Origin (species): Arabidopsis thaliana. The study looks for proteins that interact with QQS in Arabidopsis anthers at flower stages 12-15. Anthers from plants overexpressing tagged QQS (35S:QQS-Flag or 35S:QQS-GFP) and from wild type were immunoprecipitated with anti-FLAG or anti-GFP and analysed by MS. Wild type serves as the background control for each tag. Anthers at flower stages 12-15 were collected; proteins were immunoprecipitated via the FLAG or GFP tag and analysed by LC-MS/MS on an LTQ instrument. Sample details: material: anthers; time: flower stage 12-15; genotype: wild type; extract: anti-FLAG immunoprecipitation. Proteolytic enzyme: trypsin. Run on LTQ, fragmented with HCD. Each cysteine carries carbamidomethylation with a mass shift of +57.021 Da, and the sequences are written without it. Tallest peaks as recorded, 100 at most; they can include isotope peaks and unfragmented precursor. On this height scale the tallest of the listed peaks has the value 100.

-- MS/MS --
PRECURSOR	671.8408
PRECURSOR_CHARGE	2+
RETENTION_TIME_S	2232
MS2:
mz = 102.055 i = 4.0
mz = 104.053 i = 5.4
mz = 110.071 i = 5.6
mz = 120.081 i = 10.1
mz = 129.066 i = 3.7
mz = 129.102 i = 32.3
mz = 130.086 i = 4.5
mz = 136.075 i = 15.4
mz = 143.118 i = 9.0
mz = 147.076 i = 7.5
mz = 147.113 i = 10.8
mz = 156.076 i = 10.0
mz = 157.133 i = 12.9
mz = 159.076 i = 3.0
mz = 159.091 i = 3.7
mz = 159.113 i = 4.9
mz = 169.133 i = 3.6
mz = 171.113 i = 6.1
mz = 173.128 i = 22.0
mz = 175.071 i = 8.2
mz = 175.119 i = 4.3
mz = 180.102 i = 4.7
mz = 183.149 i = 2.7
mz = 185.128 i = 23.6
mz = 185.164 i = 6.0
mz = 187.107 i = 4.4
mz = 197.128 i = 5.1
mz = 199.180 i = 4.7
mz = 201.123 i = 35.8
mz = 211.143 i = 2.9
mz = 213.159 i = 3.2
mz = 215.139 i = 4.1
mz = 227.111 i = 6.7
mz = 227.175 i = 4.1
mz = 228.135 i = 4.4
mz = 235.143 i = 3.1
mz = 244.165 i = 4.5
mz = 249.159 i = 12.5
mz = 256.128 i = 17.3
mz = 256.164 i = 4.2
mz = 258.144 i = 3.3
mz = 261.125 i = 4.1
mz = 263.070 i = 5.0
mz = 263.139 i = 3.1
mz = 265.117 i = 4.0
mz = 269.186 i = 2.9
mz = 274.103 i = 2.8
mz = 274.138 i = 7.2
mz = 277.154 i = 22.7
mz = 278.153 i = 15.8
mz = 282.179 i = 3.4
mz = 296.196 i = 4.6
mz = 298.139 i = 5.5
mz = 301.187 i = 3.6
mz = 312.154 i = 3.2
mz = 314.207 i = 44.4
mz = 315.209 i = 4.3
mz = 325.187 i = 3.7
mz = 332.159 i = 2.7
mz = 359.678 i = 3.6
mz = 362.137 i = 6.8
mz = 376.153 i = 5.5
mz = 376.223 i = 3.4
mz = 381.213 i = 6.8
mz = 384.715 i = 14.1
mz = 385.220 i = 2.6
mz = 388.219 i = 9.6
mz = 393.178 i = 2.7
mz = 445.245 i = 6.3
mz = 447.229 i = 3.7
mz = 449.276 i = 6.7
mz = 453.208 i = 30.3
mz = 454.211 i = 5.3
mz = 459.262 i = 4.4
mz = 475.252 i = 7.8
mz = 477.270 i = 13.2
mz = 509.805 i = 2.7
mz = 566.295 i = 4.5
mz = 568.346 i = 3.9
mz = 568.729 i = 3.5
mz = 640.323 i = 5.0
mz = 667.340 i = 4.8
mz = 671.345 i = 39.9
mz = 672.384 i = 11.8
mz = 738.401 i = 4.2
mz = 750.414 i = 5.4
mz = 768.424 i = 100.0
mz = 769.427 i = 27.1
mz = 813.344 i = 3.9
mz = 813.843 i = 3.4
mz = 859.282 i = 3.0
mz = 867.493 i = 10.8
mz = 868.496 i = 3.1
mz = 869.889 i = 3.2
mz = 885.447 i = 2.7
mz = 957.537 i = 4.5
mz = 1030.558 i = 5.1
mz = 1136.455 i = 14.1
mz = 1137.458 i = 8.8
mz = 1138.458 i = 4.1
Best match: LAASDFATLPEAH, 80%
Fragment matches: 102.055 is imm E, 110.071 is imm H, 120.081 is imm F, 156.076 is y1, 157.133 is a2, 185.128 is b2, 227.111 is y2, 256.164 is b3, 325.187 is b4-H2O, 453.208 is y4, 454.211 is y4 iso1, 566.295 is y5, 667.340 is y6, 885.447 is y8